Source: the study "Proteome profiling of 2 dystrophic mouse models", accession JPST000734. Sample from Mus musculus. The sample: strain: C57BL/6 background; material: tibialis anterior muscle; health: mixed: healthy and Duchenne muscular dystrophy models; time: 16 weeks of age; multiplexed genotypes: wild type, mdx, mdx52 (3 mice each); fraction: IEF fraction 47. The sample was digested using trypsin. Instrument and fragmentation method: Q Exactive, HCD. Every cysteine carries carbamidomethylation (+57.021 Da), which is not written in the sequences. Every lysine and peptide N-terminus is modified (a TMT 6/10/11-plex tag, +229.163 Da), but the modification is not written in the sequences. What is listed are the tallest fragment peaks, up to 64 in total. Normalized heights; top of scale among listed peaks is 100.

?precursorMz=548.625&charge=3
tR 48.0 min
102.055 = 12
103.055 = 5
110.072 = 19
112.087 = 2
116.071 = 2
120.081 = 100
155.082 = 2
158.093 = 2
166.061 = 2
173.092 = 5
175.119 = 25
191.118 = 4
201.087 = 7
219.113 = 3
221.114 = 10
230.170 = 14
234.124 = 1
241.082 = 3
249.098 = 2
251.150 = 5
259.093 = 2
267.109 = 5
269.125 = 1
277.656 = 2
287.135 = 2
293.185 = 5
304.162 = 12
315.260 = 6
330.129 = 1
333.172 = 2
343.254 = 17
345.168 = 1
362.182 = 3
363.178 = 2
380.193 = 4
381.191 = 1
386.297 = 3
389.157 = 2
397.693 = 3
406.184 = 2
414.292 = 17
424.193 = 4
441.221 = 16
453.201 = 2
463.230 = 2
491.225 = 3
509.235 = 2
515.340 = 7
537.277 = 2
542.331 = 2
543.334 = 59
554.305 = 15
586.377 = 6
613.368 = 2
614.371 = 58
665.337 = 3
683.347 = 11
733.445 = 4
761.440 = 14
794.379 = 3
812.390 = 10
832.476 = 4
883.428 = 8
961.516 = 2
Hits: {"LAEAFAEELHER": 0.99}
Modified residues: only the fixed ones | Elemental formula: C70[13C]4H115N18[15N]O23 | Explained intensity: 93% | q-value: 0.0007 | From protein: Methionine synthase (Mtr, A6H5Y3) | Protein positions: 1121-1132 | Observed mass: 1642.853 Da | Order not shown by the fragments: none
Peak assignments: y1 at 175.119, y2 at 304.162, y3 at 441.221, y3^2+ at 221.114, y4 at 554.305, y4^2+ at 277.656, y5 at 683.347, y6 at 812.390, y7 at 883.428, b1 at 343.254, b2 at 414.292, b3 at 543.334, b4 at 614.371, b5 at 761.440, b6 at 832.476, b7 at 961.516, y1-17 at 158.093, y2-17 at 287.135, y3-17 at 424.193, y4-17 at 537.277, y5-18 at 665.337, y5-18^2+ at 333.172, y6-18 at 794.379, y6-18^2+ at 397.693, a1 at 315.260, a2 at 386.297, a3 at 515.340, a4 at 586.377, a5 at 733.445, AE-28 internal at 173.092, AF-28 internal at 191.118, AE internal at 201.087, AF internal at 219.113, EE-18 internal at 241.082, HE-18 internal at 249.098, LH internal at 251.150, EE internal at 259.093, HE internal at 267.109, AEE internal at 330.129, ELH-18 internal at 362.182, ELH internal at 380.193, EELH internal at 509.235, imm(E) at 102.055, imm(H) at 110.072, imm(R-17) at 112.087, imm(F) at 120.081, intact tag at 230.170